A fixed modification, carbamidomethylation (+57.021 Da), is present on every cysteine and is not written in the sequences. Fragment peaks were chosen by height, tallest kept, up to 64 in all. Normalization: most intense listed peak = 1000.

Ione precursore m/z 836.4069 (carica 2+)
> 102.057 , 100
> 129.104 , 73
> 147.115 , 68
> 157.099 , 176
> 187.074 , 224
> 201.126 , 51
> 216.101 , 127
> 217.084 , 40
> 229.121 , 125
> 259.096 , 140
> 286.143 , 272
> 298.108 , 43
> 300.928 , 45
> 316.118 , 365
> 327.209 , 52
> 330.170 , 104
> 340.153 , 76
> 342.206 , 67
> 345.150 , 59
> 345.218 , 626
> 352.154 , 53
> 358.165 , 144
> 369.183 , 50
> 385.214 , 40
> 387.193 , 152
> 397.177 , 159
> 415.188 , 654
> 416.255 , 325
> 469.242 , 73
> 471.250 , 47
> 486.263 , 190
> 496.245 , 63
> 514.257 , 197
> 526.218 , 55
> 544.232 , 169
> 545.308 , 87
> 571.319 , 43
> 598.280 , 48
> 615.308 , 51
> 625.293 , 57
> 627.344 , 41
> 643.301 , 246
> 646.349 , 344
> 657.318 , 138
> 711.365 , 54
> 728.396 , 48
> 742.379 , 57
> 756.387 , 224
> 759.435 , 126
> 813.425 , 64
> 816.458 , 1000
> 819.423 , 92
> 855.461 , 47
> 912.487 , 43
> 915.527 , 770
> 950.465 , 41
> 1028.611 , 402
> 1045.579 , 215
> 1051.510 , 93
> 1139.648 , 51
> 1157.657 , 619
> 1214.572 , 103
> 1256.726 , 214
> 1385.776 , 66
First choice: NTEIYTMGSWVNTR, 90%
Formula: C72H110N20O24S
Calculated monoisotopic mass: 1670.7723 Da
Intensity explained: 5%
Cleavages seen: 5 of 13
Source protein: Uncharacterized protein (CKN69_01015, A0A7Z8D1Q5)
Protein positions: 165-178
Taxon: Carnobacterium divergens
Measured neutral mass: 1670.799 Da
Residues the ladder does not order: N1-T2, E3-I4, G8-R14
Identified fragments: y7 = 819.423, y8 +M = 950.465, y9 +T = 1051.510, y10 +Y = 1214.572, b2 +NT = 216.101, imm(E) = 102.057
Further peaks fit a co-eluting peptide: VGEEVEIVGITEAPTK (2+), giving y1 = 147.115, b2 = 157.099, b3 = 286.143, y3 = 345.218, b4 = 415.188, y4 = 416.255, b5 = 514.257, b6 = 643.301, y6 = 646.349, b7 = 756.387, y7 = 759.435, y8 = 816.458, b8 = 855.461, y9 = 915.527, y10 = 1028.611, y11 = 1157.657, y12 = 1256.726, y13 = 1385.776

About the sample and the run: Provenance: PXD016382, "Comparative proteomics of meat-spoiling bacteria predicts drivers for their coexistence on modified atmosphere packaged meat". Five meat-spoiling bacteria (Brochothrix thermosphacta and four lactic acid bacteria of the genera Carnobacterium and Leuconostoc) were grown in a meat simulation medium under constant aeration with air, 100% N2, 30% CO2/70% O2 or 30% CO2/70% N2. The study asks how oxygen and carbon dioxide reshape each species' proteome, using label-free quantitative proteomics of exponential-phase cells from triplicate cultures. Experimental condition: material: bacterial cells; medium: meat simulation medium; time: exponential growth phase. Enzymatic digestion was performed using trypsin. The spectra come from Q Exactive HF-X, and fragmentation was by HCD.